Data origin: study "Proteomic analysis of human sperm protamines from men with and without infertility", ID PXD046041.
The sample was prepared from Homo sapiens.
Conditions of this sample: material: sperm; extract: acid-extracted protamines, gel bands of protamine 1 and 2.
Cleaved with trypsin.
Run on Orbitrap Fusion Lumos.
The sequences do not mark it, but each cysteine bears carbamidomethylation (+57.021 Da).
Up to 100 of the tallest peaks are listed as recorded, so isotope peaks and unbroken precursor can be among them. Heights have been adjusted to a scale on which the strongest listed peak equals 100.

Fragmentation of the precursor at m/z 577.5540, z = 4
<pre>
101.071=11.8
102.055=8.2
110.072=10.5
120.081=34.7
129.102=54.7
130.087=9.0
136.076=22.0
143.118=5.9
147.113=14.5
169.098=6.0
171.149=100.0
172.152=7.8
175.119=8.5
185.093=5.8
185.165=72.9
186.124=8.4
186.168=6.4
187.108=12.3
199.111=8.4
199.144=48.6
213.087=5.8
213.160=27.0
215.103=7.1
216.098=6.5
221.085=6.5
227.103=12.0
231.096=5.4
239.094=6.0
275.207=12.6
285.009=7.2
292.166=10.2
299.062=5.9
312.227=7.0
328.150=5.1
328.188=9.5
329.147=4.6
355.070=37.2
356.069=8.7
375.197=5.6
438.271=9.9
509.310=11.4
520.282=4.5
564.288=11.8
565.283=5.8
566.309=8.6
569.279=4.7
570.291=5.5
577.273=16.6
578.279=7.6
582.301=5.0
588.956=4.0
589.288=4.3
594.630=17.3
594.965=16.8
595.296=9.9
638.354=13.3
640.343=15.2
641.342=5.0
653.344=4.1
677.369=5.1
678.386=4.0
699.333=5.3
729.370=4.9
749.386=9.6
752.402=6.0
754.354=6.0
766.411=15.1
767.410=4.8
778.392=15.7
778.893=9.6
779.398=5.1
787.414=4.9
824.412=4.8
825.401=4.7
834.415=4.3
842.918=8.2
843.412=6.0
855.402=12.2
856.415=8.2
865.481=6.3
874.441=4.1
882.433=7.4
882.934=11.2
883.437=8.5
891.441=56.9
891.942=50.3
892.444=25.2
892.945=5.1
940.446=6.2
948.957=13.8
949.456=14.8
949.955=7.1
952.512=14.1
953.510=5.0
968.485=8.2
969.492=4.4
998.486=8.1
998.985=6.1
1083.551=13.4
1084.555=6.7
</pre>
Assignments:
ion	m/z
y(1) +K	147.113
y(2) +K	275.207
y(3) +Y	438.271
y(4) +A	509.310
y(5) +E	638.354
y(6) +Q	766.411
y(7) +V	865.481
y(8) +S	952.512
y(9) +M	1083.551
y(13)(2+)	778.392
y(14)(2+) +E	842.918
y(15)(2+) +P	891.441
y(15)(3+)	594.630
y(16)(2+) +D	948.957
y(17)(2+) +V	998.486
b(2) +VV	199.144
b(3) +I	312.227
y(1)-18	129.102
y(1)-17	130.087
y(6)-17	749.386
y(6)-17(2+)	375.197
y(15)-18(2+)	882.433
y(15)-17(2+)	882.934
y(16)-17(2+)	940.446
a(2)	171.149
int. SV-18	169.098
int. DP-28	185.093
int. VI-28	185.165
int. SV	187.108
int. DP	213.087
int. VI	213.160
int. VD	215.103
int. TN	216.098
int. PE	227.103
int. ET	231.096
int. YK	292.166
int. PET	328.150
int. IVD	328.188
int. QEA	329.147
int. PETNK	570.291
int. PETNKE	699.333
Imm-Q	101.071
Imm-E	102.055
Imm-Y	136.076
a(2) isotope	172.152
int. VI-28 isotope	186.168
y(15)(3+) isotope	594.965
y(15)(3+) 2nd isotope	595.296
y(6) isotope	767.410
y(13)(2+) isotope	778.893
y(13)(2+) 2nd isotope	779.398
y(15)-17(2+) isotope	883.437
y(15)(2+) isotope	891.942
y(15)(2+) 2nd isotope	892.444
y(15)(2+) 3rd isotope	892.945
y(16)(2+) isotope	949.456
y(16)(2+) 2nd isotope	949.955
y(8) isotope	953.510
y(17)(2+) isotope	998.985
y(9) isotope	1084.555
Top hit: VVIVDPETNKEMSVQEAYKK [high]
Modified residues: none
Error: +1.8 ppm
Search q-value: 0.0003
From protein: Desmoplakin (DSP, P15924)
Species: Homo sapiens
Observed mass: 2306.187 Da
Stretches of unproven order: T8-E11